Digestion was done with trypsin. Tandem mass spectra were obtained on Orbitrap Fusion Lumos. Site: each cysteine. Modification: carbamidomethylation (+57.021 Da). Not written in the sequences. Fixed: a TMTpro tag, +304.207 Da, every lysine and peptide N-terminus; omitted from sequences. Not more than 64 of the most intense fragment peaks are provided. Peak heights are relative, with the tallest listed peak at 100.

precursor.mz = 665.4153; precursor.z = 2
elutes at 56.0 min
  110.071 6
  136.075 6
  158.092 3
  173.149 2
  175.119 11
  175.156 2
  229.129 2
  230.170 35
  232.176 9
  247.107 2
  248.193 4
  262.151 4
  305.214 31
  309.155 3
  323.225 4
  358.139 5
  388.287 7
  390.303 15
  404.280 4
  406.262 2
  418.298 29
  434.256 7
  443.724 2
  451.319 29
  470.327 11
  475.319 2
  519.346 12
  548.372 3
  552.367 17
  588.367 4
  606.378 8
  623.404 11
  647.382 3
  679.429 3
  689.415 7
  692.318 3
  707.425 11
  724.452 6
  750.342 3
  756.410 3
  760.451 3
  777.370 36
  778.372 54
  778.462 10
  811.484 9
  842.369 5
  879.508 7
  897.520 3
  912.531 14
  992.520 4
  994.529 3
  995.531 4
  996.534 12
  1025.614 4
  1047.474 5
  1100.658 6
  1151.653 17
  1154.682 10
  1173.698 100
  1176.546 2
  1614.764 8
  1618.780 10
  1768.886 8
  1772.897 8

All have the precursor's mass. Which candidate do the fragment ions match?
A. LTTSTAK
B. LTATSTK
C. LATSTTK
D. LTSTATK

LTSTATK (D).

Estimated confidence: 99%
Ions assigned: cleaved tag 305.214, a1 390.303, b1 418.298, y1 451.319, b2 519.346, y2 552.367, b3-H2O 588.367, b3 606.378, y3 623.404, a4 679.429, b4-H2O 689.415, b4 707.425, y4 724.452, b5-H2O 760.451, b5 778.462, y5 811.484, b6 879.508, y6 912.531